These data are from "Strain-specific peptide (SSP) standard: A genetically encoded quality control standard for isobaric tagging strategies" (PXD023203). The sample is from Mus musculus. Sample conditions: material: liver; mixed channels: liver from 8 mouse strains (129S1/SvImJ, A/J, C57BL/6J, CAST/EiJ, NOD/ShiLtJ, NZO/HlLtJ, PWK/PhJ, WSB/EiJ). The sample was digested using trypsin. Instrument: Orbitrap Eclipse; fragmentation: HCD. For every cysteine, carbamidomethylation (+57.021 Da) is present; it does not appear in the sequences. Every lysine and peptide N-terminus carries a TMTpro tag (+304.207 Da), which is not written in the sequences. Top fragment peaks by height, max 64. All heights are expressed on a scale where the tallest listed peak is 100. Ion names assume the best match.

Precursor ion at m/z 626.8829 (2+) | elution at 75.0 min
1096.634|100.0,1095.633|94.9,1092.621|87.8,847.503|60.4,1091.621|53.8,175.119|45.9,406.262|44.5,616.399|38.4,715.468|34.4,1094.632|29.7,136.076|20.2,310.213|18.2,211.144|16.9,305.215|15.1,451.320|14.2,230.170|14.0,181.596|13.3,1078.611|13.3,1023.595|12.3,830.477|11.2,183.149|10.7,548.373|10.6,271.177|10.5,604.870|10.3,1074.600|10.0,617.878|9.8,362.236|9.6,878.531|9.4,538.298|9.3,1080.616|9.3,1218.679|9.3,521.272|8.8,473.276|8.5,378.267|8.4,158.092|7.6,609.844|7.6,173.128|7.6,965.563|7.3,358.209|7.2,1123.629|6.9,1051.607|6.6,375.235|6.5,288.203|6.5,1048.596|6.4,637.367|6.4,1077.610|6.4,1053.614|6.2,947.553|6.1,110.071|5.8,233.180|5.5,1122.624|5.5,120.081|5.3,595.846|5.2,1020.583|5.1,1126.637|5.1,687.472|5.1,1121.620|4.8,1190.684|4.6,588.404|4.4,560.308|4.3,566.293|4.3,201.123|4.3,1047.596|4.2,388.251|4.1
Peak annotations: immonium Y = 136.076; y1-NH3 = 158.092; y1 = 175.119; y2-NH3 = 271.177; y2 = 288.203; cleaved tag = 305.215; internal PLV = 310.213; y3-NH3 = 358.209; y3 = 375.235; a1 = 378.267; b1 = 406.262; internal PLVY = 473.276; y4-NH3 = 521.272; y4 = 538.298; internal PLVYS = 560.308; a3 = 588.404; b3 = 616.399; precursor-H2O++ = 617.878; y5 = 637.367; a4 = 687.472; b4 = 715.468; y7-NH3 = 830.477; y7 = 847.503; b5 = 878.531; b6-H2O = 947.553; b6 = 965.563
Potential peptides:
1) TPLVYSLR (confidence 99%)
Molecular formula: C52[13C]7H98N12[15N]2O15
Theoretical neutral mass: 1251.7512 Da
Precursor mass error: +0.1 ppm
Share of listed intensity explained: 40%
Backbone bonds with an ion: 6 of 7
Protein's organism: Mus musculus
Neutral mass: 1251.751 Da
Order not shown by the fragments: P2-L3